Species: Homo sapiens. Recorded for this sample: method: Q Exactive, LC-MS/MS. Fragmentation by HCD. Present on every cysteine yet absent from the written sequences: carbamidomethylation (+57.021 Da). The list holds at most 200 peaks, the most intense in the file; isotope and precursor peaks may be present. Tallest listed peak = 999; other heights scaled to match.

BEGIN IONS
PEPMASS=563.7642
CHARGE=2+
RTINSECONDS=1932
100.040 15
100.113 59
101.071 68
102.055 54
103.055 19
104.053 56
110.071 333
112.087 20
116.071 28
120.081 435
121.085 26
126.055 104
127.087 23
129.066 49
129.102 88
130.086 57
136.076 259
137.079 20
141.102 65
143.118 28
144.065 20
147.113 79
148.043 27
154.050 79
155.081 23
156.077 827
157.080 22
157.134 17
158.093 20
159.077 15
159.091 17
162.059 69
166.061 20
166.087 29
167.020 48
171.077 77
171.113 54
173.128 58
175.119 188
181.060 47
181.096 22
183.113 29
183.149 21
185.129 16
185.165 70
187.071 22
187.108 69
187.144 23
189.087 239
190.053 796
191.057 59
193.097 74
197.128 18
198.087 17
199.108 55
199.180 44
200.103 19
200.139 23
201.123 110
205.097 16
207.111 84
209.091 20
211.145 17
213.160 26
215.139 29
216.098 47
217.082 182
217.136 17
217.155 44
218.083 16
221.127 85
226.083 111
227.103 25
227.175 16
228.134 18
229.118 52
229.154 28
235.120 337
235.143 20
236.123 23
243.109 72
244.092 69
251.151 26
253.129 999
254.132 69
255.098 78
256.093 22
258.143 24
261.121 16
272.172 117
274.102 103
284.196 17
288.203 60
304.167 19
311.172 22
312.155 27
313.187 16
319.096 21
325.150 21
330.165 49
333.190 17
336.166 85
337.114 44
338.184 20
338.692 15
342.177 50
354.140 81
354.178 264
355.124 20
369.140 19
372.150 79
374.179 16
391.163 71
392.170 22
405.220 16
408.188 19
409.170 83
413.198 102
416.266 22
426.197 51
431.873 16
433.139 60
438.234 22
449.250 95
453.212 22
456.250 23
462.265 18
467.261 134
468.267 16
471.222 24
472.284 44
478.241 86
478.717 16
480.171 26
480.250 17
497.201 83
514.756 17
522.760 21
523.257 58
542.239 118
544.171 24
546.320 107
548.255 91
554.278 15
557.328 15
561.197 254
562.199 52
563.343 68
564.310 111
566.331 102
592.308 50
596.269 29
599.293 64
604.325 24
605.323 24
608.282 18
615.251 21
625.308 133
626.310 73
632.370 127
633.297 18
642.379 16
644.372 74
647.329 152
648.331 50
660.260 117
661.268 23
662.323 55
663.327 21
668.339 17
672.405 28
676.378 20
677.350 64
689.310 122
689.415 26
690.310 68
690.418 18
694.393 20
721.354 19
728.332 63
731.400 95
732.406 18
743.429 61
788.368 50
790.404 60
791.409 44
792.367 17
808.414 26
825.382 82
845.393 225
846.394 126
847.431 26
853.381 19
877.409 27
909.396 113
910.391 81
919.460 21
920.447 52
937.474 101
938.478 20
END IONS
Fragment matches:
immonium Q 101.071
immonium E 102.055
immonium M 104.053
immonium H 110.071
y1 156.077
y1 isotope 157.080
a1 162.059
b1 190.053
b1 isotope 191.057
y2-H2O 235.120
y2-H2O isotope 236.123
y2 253.129
y2 isotope 254.132
b2-CH4SO 255.098
b2 319.096
y3-H2O 336.166
y6-H2O 2+ 338.692
internal-NQV 342.177
internal-ENQ-H2O 354.140
y3 354.178
b3-CH4SO 369.140
internal-ENQ 372.150
b3 433.139
y4-H2O 449.250
y4 467.261
y4 isotope 468.267
internal-ENQV 471.222
b4-CH4SO 497.201
b4-NH3 544.171
b4 561.197
b4 isotope 562.199
y5 566.331
b5-CH4SO 596.269
b5 660.260
b5 isotope 661.268
y6-H2O 676.378
y6 694.393
y8-H2O 919.460
y8-NH3 920.447
y8 937.474
y8 isotope 938.478
Best match: (ac)-M(ox)ENQVLTPH, probability 99%
Mods: acetylation on the N-terminus and oxidation on M1
Chemical formula: C47H75N13O17S
Calculated mass: 1125.5125 Da
Precursor mass error: +1.2 ppm
Bond coverage: 8 of 8
Source protein: Very-long-chain (3R)-3-hydroxyacyl-CoA dehydratase 3 (HACD3, Q9P035)
Protein positions: 1-9
Taxon: Homo sapiens
Measured neutral mass: 1125.514 Da
Order taken from the database: none